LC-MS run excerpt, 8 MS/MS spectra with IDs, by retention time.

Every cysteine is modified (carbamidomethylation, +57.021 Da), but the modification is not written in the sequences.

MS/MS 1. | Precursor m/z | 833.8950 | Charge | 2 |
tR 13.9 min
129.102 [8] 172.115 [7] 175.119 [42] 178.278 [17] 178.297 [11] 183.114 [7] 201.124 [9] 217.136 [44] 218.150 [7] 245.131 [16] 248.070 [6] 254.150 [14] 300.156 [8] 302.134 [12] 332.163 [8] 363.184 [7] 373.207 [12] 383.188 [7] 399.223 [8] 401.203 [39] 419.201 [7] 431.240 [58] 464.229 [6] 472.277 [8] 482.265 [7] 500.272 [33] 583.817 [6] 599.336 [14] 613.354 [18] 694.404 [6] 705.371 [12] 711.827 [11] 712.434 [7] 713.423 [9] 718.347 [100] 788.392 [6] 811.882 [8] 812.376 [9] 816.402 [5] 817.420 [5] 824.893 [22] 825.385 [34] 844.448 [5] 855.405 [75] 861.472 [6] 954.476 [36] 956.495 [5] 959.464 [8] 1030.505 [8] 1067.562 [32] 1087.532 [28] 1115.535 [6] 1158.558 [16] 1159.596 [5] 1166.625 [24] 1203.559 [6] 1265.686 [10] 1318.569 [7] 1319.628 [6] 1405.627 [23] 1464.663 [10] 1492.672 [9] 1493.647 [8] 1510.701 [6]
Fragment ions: y1+ at 175.12, y3+ at 363.18, y4+ at 464.23, y6+ at 705.37, y7+ at 861.47, y7++ at 431.24, y13++ at 711.83, b2+ at 245.13, b3+ at 332.16, b11+ at 1203.56, b14+ at 1492.67, y7-NH3+ at 844.45, y8-NH3+ at 959.46, y9-NH3+ at 1030.51, y10-NH3+ at 1087.53, y11-NH3+ at 1158.56, y13-NH3+ at 1405.63, a2+ at 217.14, precursor-H2O++ at 824.89, precursor-NH3++ at 825.39
Proposed peptide: MLSCAGADRLQTGMR [99%]
Error: +0.3 ppm
Backbone bonds with an ion: 7 of 14
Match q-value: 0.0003
Precursor neutral mass: 1665.775 Da
Likely interfering peptide: VTAEVVLVHPGGGSTSR/2 at m/z 833.45, with b2+ at 201.12, b4+ at 401.20, b5+ at 500.27, b6+ at 599.34, y8+ at 718.35, y9+ at 855.41, y10+ at 954.48, y11+ at 1067.56, y12+ at 1166.63

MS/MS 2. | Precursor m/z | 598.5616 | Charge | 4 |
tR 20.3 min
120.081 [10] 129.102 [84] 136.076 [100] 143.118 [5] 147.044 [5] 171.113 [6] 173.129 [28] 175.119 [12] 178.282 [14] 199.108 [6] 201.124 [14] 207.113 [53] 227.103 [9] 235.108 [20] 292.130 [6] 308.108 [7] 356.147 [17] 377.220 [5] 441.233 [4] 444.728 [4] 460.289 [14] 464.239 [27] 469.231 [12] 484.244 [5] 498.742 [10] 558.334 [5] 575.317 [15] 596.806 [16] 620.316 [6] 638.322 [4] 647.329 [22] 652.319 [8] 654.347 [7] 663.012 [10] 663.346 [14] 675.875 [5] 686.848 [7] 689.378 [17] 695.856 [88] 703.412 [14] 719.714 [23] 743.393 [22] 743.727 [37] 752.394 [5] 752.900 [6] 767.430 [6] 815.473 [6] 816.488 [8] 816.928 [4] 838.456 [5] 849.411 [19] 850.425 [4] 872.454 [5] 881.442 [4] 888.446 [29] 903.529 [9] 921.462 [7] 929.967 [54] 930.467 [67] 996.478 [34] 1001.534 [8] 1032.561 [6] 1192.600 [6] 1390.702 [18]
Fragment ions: y1+ at 175.12, y4+ at 460.29, y5+ at 575.32, y6+ at 703.41, y7+ at 816.49, y8+ at 903.53, y10+ at 1192.60, y10++ at 596.81, y11++ at 647.33, y12+ at 1390.70, y12++ at 695.86, y12+++ at 464.24, y13++ at 752.39, y15++ at 881.44, y16++ at 929.97, y16+++ at 620.32, y17+++ at 663.01, y19+++ at 719.71, y20+++ at 743.39, b2+ at 235.11, b3+ at 292.13, b8+ at 888.45, b8++ at 444.73, b9+ at 1001.53, y11-H2O++ at 638.32, y12-H2O++ at 686.85, y16-NH3++ at 921.46, a2+ at 207.11, internal-GL-CO at 143.12, internal-GL at 171.11, internal-SL-CO at 173.13, internal-PT at 199.11, internal-SL at 201.12, internal-PE at 227.10, internal-PEE at 356.15, internal-ELPT at 441.23, internal-PEEL at 469.23, internal-KPEE at 484.24, imm Y at 136.08, y17+++ isotope at 663.35, y20+++ isotope at 743.73, y13++ isotope at 752.90, y16++ isotope at 930.47
Proposed peptide: YAGLKPEELPTCESLKDTIAR [99%]
Error: +0.9 ppm
Backbone bonds with an ion: 16 of 20
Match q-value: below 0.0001
Source protein: Phosphoglycerate mutase 2 (Pgam2, O70250)
Location: 142-162
Precursor neutral mass: 2390.217 Da

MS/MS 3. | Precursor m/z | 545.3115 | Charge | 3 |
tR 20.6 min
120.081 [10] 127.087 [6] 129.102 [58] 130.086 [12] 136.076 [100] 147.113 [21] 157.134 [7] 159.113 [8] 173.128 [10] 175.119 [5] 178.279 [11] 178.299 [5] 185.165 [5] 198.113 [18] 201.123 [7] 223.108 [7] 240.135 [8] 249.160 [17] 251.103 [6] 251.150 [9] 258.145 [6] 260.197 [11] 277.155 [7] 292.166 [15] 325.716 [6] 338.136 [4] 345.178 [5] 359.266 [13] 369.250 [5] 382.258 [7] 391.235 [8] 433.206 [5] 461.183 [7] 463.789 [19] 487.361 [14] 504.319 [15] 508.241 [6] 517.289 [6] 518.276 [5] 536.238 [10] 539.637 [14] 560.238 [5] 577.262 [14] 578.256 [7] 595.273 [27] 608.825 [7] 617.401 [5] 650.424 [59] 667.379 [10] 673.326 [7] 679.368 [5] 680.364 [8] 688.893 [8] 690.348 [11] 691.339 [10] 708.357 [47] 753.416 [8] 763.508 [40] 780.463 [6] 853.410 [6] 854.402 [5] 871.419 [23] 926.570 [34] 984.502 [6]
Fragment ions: y1+ at 147.11, y2+ at 260.20, y3+ at 359.27, y4+ at 487.36, y5+ at 650.42, y5++ at 325.72, y6+ at 763.51, y6++ at 382.26, y7+ at 926.57, y7++ at 463.79, y11++ at 688.89, y12++ at 753.42, b2+ at 258.15, b3+ at 345.18, b4+ at 508.24, b5+ at 595.27, b6+ at 708.36, b7+ at 871.42, b8+ at 984.50, y1-H2O+ at 129.10, y1-NH3+ at 130.09, b2-H2O+ at 240.14, b5-H2O+ at 577.26, b6-H2O+ at 690.35, b7-H2O+ at 853.41, b7-NH3+ at 854.40, a6+ at 680.36, precursor-NH3+++ at 539.64, internal-SI-CO at 173.13, internal-SI at 201.12, internal-SY-CO at 223.11, internal-IY-CO at 249.16, internal-SY at 251.10, internal-IY at 277.16, internal-YK at 292.17, internal-SYS at 338.14, internal-YKV at 391.24, internal-IYKV at 504.32, imm Y at 136.08
Proposed peptide: KESYSIYIYKVLK [99%]
Error: -0.0 ppm
Backbone bonds with an ion: 12 of 12
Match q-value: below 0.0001
Source protein: Histone H2B type 1-A (H2bc1, P70696)
Location: 36-48
Precursor neutral mass: 1632.913 Da

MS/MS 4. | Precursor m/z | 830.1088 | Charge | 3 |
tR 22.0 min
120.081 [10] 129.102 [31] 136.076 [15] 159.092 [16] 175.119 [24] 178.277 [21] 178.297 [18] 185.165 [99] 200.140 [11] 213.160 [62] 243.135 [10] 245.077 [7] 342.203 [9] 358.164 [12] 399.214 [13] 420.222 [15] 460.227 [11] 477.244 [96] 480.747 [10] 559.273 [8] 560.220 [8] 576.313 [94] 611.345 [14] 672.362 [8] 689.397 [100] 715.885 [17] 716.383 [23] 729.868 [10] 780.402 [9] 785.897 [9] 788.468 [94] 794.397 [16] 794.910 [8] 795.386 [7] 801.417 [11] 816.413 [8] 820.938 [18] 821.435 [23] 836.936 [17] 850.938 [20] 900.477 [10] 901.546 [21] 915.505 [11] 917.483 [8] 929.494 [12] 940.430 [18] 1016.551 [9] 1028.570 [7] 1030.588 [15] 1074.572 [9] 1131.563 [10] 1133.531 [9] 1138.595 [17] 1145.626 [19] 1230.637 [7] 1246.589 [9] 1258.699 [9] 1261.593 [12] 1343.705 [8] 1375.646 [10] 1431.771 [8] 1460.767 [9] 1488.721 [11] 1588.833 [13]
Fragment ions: y1+ at 175.12, y4+ at 420.22, y5+ at 477.24, y6+ at 576.31, y7+ at 689.40, y8+ at 788.47, y9+ at 901.55, y10+ at 1030.59, y11+ at 1145.63, y12+ at 1258.70, y14+ at 1460.77, y15+ at 1588.83, y17++ at 915.51, y19++ at 1016.55, y20+++ at 716.38, y21++ at 1138.60, b2+ at 213.16, b3+ at 342.20, b8+ at 900.48, b9+ at 1028.57, b11+ at 1230.64, b12+ at 1343.71, b12++ at 672.36, b13++ at 729.87, b14++ at 794.40, b15++ at 850.94, y6-NH3+ at 559.27, a2+ at 185.17, internal-LE at 243.14, internal-ED at 245.08, internal-LED at 358.16
Proposed peptide: VLEDSDLKKSDIDEIVLVGGSTR [99%]
Error: -0.9 ppm
Backbone bonds with an ion: 16 of 22
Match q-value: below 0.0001
Source protein: Endoplasmic reticulum chaperone BiP (Hspa5, P20029)
Location: 346-368
Precursor neutral mass: 2487.305 Da

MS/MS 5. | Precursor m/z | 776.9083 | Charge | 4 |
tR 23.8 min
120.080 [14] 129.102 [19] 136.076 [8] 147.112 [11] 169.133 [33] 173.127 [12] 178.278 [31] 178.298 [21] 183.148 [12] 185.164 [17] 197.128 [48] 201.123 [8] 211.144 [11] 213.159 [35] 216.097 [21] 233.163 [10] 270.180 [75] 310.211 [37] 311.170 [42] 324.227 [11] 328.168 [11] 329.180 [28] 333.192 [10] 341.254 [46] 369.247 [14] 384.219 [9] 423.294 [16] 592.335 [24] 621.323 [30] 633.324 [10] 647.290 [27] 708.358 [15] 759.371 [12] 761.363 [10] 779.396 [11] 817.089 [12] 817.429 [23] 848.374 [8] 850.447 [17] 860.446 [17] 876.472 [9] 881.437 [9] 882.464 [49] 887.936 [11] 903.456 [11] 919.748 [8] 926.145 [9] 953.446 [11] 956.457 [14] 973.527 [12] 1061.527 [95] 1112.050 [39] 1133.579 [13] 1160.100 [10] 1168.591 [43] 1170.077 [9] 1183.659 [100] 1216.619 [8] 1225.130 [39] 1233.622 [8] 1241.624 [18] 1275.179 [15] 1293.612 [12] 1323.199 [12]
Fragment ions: y5+ at 647.29, y10+ at 1241.62, y10++ at 621.32, y14++ at 887.94, y15++ at 956.46, y17++ at 1061.53, y18++ at 1112.05, y19++ at 1168.59, y19+++ at 779.40, y20++ at 1225.13, y20+++ at 817.09, y22++ at 1323.20, y22+++ at 882.46, y23+++ at 926.15, b2+ at 201.12, b3+ at 329.18, y20-NH3++ at 1216.62, b3-H2O+ at 311.17, a2+ at 173.13, internal-PVI at 310.21, internal-MPV at 328.17, internal-PVIL at 423.29, imm F at 120.08, y20+++ isotope at 817.43
Proposed peptide: ISQMPVILTPLHFDRDPLQKQPSCQR [90%]
Error: -0.6 ppm
Backbone bonds with an ion: 11 of 25
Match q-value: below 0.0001
Source protein: GMP synthase [glutamine-hydrolyzing] (Gmps, Q3THK7)
Location: 608-633
Precursor neutral mass: 3103.604 Da

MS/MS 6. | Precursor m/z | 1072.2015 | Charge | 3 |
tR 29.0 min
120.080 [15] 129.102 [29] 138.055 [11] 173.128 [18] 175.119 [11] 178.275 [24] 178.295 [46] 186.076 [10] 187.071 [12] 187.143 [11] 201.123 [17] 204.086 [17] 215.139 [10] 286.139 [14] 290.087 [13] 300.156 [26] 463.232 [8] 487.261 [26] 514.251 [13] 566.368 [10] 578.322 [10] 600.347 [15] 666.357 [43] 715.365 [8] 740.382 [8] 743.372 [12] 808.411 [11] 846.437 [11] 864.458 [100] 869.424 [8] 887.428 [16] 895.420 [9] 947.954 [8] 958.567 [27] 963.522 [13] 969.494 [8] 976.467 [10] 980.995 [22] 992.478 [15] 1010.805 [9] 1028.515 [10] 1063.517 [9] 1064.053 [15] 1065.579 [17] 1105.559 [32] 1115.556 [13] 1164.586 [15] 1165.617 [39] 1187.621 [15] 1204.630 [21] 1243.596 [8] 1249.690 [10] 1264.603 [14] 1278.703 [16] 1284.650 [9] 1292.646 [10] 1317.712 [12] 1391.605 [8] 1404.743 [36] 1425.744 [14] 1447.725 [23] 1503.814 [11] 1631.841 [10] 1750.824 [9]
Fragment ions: y6+ at 666.36, y8+ at 864.46, y9+ at 963.52, y11+ at 1165.62, y12+ at 1278.70, y22++ at 1164.59, y25++ at 1292.65, b2+ at 187.07, b3+ at 300.16, b9+ at 887.43, y1-H2O+ at 129.10, y8-H2O+ at 846.44, b9-H2O+ at 869.42, internal-LDG at 286.14, internal-PHLD at 463.23, imm F at 120.08
Proposed peptide: EGLLSMANAGPNTNGSQFFITTVPTPHLDGK [90%]
Error: +1.9 ppm
Backbone bonds with an ion: 9 of 30
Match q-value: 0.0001
Source protein: Peptidyl-prolyl cis-trans isomerase D (Ppid, Q9CR16)
Location: 115-145
Precursor neutral mass: 3213.583 Da

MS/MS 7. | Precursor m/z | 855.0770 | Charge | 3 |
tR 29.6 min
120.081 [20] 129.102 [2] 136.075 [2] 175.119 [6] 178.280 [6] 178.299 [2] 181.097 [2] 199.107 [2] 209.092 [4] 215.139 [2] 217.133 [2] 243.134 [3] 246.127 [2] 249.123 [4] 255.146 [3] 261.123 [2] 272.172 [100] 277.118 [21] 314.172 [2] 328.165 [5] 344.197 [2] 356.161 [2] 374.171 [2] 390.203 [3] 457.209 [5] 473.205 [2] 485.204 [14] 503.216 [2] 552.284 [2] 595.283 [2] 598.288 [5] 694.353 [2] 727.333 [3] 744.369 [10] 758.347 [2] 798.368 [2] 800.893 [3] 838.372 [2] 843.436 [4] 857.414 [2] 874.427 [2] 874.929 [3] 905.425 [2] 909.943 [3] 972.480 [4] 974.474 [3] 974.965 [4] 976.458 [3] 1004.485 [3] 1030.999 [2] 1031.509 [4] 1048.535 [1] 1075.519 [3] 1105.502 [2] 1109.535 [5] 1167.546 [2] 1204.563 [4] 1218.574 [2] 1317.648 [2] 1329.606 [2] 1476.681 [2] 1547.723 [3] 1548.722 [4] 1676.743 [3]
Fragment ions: y1+ at 175.12, y2+ at 272.17, y6+ at 744.37, y7+ at 843.44, y8+ at 972.48, y9+ at 1109.54, y13++ at 800.89, y14++ at 874.43, y15++ at 909.94, y16++ at 974.47, y17++ at 1031.00, b3+ at 374.17, b4+ at 503.22, y2-NH3+ at 255.15, b2-H2O+ at 209.09, b3-H2O+ at 356.16, b4-H2O+ at 485.20, b5-H2O+ at 598.29, b6-H2O+ at 727.33, b7-H2O+ at 798.37, a2+ at 199.11, internal-EL-CO at 215.14, internal-EL at 243.13, internal-FE-CO at 249.12, internal-PY at 261.12, internal-FE at 277.12, internal-LEA at 314.17, internal-FEL at 390.20, internal-PYPD at 473.21, imm F at 120.08, imm Y at 136.08, y14++ isotope at 874.93, y17++ isotope at 1031.51
Proposed peptide: EPFELEAFYTNLHEVPYPDPR [99%]
Error: +1.0 ppm
Backbone bonds with an ion: 12 of 20
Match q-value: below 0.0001
Source protein: Heat shock 70 kDa protein 4L (Hspa4l, P48722)
Location: 438-458
Precursor neutral mass: 2562.209 Da

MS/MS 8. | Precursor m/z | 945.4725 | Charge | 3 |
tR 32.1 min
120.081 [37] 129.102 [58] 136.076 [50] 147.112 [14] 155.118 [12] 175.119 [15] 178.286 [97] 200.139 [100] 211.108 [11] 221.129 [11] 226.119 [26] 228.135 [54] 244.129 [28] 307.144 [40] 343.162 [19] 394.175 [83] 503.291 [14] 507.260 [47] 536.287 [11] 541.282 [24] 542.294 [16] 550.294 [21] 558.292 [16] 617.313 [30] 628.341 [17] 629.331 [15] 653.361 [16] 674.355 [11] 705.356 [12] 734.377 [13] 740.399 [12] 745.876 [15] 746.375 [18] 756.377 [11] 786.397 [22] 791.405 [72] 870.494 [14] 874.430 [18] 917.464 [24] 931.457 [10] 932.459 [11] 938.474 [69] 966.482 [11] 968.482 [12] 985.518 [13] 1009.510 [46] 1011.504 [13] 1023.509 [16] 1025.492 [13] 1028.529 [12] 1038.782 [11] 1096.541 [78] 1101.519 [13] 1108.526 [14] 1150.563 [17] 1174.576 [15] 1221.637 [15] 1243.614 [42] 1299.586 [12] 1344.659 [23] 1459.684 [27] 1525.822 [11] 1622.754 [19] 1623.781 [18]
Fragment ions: y1+ at 147.11, y2+ at 307.14, y3+ at 394.18, y4+ at 507.26, y6+ at 734.38, y7+ at 791.41, y8+ at 938.47, y9+ at 1009.51, y10+ at 1096.54, y11+ at 1243.61, y12+ at 1344.66, y13+ at 1459.68, y14+ at 1622.75, b2+ at 228.14, b3+ at 343.16, b5+ at 558.29, b7+ at 786.40, b9+ at 1028.53, b10++ at 550.29, b13++ at 745.88, y1-H2O+ at 129.10, b2-NH3+ at 211.11, b6-H2O+ at 653.36, b9-NH3+ at 1011.50, b10-H2O++ at 541.28, a2+ at 200.14, internal-DK at 244.13, imm F at 120.08, imm Y at 136.08, b13++ isotope at 746.38
Proposed peptide: NLDKSIDNKALYDTFSAFGNILSCK [99%]
Error: +0.0 ppm
Backbone bonds with an ion: 19 of 24
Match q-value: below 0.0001
Precursor neutral mass: 2833.396 Da

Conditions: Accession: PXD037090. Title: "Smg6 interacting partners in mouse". The analysed material came from Mus musculus. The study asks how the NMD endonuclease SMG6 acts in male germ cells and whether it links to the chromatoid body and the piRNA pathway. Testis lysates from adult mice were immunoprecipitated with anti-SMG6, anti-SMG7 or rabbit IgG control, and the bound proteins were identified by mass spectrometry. Experimental condition: material: chromatoid body from testis; genotype: control (Smg6 floxed, Ngn3-Cre negative); extract: DDX4 immunoprecipitation (chromatoid body isolation). Digestion of the proteins employed trypsin. The spectra come from LTQ Orbitrap Elite, and fragmentation was by HCD.